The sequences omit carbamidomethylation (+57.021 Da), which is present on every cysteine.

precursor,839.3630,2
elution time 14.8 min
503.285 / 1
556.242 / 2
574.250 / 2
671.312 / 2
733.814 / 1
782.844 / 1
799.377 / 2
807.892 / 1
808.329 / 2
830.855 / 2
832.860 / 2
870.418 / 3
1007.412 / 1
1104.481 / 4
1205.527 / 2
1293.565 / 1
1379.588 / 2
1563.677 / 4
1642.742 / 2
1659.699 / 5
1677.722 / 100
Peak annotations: 556.24 b6-H2O | 574.25 b6 | 671.31 y5 | 733.81 y13++ | 799.38 y6 | 808.33 b8 | 830.86 precursor-NH3++ | 870.42 y7 | 1007.41 b10 | 1104.48 y9 | 1205.53 y10 | 1379.59 y12 | 1563.68 y14 | 1677.72 precursor
Suggested sequence: NPSSSTSM[Oxidation]AQFDAYR - 0.99
Formula: C69H104N20O27S; Calculated monoisotopic mass: 1676.7100 Da; Precursor mass error: +0.8 ppm; Share of listed intensity explained: 90%; Bonds covered: 8 of 14; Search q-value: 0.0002; Precursor neutral mass: 1676.711 Da; Stretches of unproven order: S7-M8, F11-R15

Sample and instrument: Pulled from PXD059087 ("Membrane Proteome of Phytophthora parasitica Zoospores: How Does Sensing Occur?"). The material is from Phytophthora nicotianae. Recorded for this sample: material: zoospore flagella membrane fraction; time: zoospore stage; medium: V8 liquid medium, then 2% water agar for 7 days, zoospores released in water; extract: membrane-enriched (Mem-PER), SDS-PAGE gel band in-gel tryptic digest. Cleaved with trypsin. What were the spectra measured on? timsTOF Pro.